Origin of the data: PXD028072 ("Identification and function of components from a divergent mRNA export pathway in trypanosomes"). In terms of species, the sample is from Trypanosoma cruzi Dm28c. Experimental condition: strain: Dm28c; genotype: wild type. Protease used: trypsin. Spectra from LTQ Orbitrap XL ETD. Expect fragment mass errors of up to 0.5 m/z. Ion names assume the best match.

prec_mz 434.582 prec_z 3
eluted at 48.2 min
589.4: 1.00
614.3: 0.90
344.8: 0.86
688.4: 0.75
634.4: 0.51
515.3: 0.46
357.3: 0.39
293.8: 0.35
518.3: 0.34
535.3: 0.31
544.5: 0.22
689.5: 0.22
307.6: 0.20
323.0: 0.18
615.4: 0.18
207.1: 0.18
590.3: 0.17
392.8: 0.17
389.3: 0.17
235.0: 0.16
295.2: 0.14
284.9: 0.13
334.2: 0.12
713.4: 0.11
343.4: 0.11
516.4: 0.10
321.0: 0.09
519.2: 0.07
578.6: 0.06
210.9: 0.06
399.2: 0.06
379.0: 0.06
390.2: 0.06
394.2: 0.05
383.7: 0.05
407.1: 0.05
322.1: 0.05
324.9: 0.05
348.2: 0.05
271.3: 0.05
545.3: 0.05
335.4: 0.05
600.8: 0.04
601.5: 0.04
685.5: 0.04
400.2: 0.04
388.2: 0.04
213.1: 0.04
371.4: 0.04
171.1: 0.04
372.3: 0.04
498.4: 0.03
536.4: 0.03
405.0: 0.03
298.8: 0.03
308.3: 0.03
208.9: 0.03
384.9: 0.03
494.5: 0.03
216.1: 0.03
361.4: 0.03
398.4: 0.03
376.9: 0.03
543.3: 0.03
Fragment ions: 216.1 = b2+; 295.2 = y5++; 307.6 = b6++; 344.8 = y6++; 357.3 = b7++; 389.3 = y3+; 390.2 = y3+ iso1; 392.8 = b8++; 515.3 = b5+; 516.4 = b5+ iso1; 518.3 = y4+; 519.2 = y4+ iso1; 589.4 = y5+; 590.3 = y5+ iso1; 614.3 = b6+; 615.4 = b6+ iso1; 688.4 = y6+; 689.5 = y6+ iso1; 713.4 = b7+
Best match: SKLDAVVAEIEK (99%)
Molecular formula: C57H100N14O20 | Monoisotopic mass: 1300.7238 Da | Cleavages seen: 6 of 11 | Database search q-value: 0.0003 | Source protein: Short-chain dehydrogenase (TCDM_14510, V5B6S6) | Location: 80-91 | Neutral mass: 1300.724 Da